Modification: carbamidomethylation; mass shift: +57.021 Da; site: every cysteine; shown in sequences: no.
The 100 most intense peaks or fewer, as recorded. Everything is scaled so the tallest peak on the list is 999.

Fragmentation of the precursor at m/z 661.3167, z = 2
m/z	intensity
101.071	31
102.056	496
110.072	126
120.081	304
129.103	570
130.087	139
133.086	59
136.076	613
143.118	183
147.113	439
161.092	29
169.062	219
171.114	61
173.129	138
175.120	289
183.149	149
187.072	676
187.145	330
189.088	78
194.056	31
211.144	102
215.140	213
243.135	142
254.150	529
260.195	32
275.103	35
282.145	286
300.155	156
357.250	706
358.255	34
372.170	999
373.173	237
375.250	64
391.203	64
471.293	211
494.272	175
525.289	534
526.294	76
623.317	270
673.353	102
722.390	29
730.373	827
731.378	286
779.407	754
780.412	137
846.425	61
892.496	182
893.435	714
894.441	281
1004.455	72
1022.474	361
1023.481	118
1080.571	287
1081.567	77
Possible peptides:
- EGIEYGSDNPLK (confidence 99%)
Modified residues: none
Precursor mass error: -0.7 ppm
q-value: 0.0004
Observed mass: 1320.619 Da
Residues whose order the peaks leave open: E1-G2, S7-D8
Fragment matches: {"147.113": "y1", "260.195": "y2", "357.250": "y3", "471.293": "y4", "673.353": "y6", "730.373": "y7", "893.435": "y8", "1022.474": "y9", "187.072": "b2", "300.155": "b3", "129.103": "y1-18", "130.087": "y1-17", "169.062": "b2-18", "282.145": "b3-18", "102.056": "a1", "143.118": "int(GI-28)", "171.114": "int(GI)", "183.149": "int(PL-28)", "211.144": "int(PL)", "215.140": "int(IE-28)", "243.135": "int(IE)", "136.076": "Y immonium", "358.255": "y3 M+1", "731.378": "y7 M+1", "894.441": "y8 M+1", "1023.481": "y9 M+1"}

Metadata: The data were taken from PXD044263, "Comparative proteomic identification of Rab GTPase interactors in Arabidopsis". The specimen is from Arabidopsis thaliana. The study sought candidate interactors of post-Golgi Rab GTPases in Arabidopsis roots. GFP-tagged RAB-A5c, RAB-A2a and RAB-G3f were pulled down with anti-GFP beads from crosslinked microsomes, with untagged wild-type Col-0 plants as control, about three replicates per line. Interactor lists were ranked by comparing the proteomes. Sample conditions: strain: Col-0; material: roots; treatment: naphthyl acetic acid; dose: 5 µM; time: 3 days after treatment (17 days growth); medium: 0.3x Murashige and Skoog, 1% sucrose, liquid; extract: anti-GFP co-immunoprecipitation of crosslinked microsomes. Cleaved with trypsin. Acquisition was done on Q Exactive.